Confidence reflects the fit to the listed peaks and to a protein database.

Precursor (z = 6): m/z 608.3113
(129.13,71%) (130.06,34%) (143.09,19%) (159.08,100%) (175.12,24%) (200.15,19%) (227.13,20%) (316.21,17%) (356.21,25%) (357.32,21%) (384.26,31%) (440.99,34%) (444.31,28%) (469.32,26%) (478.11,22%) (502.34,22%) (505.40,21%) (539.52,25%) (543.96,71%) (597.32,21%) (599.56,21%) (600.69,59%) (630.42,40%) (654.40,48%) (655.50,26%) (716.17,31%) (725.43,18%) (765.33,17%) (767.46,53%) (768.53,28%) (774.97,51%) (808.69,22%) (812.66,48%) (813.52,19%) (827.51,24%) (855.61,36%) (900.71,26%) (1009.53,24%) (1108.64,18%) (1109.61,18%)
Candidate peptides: {"VAKPEELQWELGGHRDPSPSHWVEIHQEVVR": "90%"}
Formula: C163H246N48O48
Calculated mass: 3643.8284 Da
Mass error: -1.2 ppm
Explained intensity: 57%
Backbone bonds with an ion: 12 of 30
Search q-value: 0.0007
Protein match: Rho guanine nucleotide exchange factor 40 (ARHGEF40, Q8TER5)
Species: Homo sapiens
Observed mass: 3643.824 Da
Stretches of unproven order: V1-E6, L7-W9, G12-D16, P17-S18, P19-W22, I25-H26, E28-V30
Peak annotations: 159.08 imm(W), 600.69 y15^3, 767.46 y6 or b7, 774.97 y20^3, 812.66 y21^3, 654.40 b6, 630.42 y5, 855.61 y22^3, 440.99 y7^2, 384.26 b7^2 or y6^2, 900.71 y15^2, 655.50 b6 13C, 356.21 y3-17, 175.12 y1, 1009.53 y8, 808.69 y13^2, 502.34 y4, 505.40 y8^2, 143.09 a2, 1108.64 y9

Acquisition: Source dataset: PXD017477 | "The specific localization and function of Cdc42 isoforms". Source organism: Homo sapiens. The sample: strain: HEK; material: cell lysate; extract: GFP-Trap immunoprecipitation, on-bead trypsin/LysC digest; time: 2 days after transfection. Cleaved with trypsin. Acquired on Orbitrap Fusion with HCD. Fragment masses are of low resolution, good to about 0.5 m/z.